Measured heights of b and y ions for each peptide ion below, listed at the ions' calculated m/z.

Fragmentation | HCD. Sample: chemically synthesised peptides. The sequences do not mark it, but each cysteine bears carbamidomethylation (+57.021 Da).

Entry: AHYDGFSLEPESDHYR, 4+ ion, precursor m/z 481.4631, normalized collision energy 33
* 175.119|12 (y1)
* 209.103|23 (b2)
* 238.124|4 (y3(2+))
* 295.638|2 (y4(2+))
* 301.803|7 (y7(3+))
* 338.182|14 (y2)
* 339.154|9 (y5(2+))
* 372.167|9 (b3)
* 389.661|3 (b7(2+))
* 403.675|7 (y6(2+))
* 452.201|100 (y7(2+))
* 475.241|28 (y3)
* 487.194|5 (b4)
* 516.723|2 (y8(2+))
* 544.215|25 (b5)
* 573.265|1 (y9(2+))
* 590.268|8 (y4)
* 677.300|35 (y5)
* 691.283|17 (b6)
* 778.315|13 (b7)
* 806.343|22 (y6)
* 891.400|3 (b8)
* 903.396|25 (y7)
* 1032.438|2 (y8)

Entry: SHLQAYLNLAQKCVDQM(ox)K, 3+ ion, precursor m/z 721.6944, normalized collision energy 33
* 147.113|8 (y1)
* 225.098|100 (b2)
* 294.148|8 (y2)
* 338.182|40 (b3)
* 422.207|3 (y3)
* 464.238|3 (b8(2+))
* 466.241|12 (b4)
* 520.780|3 (b9(2+))
* 537.278|13 (b5)
* 636.302|6 (y5)
* 700.341|28 (b6)
* 796.333|12 (y6)
* 813.425|12 (b7)
* 813.903|2 (y13(2+))
* 849.421|6 (y14(2+))
* 871.438|3 (b15(2+))
* 913.450|8 (y15(2+))
* 924.428|9 (y7)
* 927.468|19 (b8)
* 969.992|9 (y16(2+))
* 1040.552|8 (b9)
* 1052.486|3 (y8)
* 1111.589|4 (b10)
* 1123.523|10 (y9)

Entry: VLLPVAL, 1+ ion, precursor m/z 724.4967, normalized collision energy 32
* 132.102|1 (y1)
* 203.139|9 (y2)
* 213.160|35 (b2)
* 302.207|5 (y3)
* 326.244|8 (b3)
* 399.260|100 (y4)
* 423.297|6 (b4)
* 512.344|13 (y5)
* 522.365|3 (b5)
* 593.402|4 (b6)